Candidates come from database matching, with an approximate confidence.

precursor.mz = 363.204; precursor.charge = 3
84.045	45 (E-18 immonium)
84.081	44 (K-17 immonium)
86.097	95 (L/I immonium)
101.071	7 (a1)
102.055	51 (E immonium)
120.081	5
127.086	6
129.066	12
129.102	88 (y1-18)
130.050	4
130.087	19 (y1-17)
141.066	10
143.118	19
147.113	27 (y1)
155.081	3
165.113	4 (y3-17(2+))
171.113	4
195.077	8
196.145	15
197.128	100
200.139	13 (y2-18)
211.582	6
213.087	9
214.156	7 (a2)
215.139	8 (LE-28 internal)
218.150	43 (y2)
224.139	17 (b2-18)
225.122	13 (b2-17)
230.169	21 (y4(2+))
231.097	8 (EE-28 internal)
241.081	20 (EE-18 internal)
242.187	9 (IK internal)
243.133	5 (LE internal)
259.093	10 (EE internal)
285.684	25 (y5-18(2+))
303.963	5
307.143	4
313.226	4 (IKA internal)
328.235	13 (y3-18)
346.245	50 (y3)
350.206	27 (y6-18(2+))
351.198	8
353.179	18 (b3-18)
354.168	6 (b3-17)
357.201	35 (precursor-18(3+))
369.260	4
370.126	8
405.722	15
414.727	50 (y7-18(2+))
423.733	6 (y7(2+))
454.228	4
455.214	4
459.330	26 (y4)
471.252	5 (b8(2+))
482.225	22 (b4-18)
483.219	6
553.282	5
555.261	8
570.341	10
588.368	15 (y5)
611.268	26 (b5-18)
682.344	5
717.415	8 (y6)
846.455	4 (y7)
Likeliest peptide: QLEEEIKAK
Certainty: firm
Formula: C47H82N12O17; Share of listed intensity explained: 76%; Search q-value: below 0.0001; From protein: Myosin-1 (Myh1, Q5SX40); Location: 1325-1333; Taxon: Mus musculus; Order taken from the database: Q1-L2

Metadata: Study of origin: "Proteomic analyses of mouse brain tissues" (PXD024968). The sample is from Mus musculus. Enzymatic digestion was performed using trypsin. Spectra from Q Exactive HF, fragmentation method HCD.